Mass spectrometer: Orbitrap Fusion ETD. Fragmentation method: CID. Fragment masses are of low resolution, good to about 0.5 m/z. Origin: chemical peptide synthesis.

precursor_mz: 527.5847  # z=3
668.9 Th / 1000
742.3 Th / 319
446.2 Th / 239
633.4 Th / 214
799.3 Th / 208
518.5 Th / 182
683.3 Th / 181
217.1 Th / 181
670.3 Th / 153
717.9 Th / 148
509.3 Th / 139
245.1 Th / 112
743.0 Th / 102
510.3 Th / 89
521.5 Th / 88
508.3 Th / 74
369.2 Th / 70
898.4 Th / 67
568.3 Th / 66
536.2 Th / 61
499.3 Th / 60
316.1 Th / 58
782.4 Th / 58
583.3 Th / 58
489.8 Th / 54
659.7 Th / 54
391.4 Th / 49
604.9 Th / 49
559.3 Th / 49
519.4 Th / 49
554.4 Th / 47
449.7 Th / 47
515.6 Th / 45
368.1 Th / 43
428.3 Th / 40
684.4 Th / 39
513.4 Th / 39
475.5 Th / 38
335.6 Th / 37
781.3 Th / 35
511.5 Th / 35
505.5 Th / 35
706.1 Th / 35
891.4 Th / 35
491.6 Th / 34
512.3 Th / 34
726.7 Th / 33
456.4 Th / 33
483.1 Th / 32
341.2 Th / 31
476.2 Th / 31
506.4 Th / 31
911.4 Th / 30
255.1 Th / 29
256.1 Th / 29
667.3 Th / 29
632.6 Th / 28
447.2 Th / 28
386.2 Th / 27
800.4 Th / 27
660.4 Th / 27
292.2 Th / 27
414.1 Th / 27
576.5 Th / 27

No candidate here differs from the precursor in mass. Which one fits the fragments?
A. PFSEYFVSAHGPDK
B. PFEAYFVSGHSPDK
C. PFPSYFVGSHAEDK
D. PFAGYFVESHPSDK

D. Ion types: b and y; matched: 6 for A, 10 for B, 8 for C and 21 for D.

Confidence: near certain
Interpreted peaks: a2+ 217.1, b2+ 245.1, b3+ 316.1, y4+ 446.2, y8++ 449.7, precursor-H2O+++ 521.5, b5+ 536.2, b10++ 568.3, y5+ 583.3, y10++ 604.9, y11++ 633.4, y12++ 668.9, y6+ 670.3, b6+ 683.3, b6+ isotope 684.4, b13++ 717.9, y13++ 742.3, b7+ 782.4, y7+ 799.3, y7+ isotope 800.4, y8+ 898.4, b8+ 911.4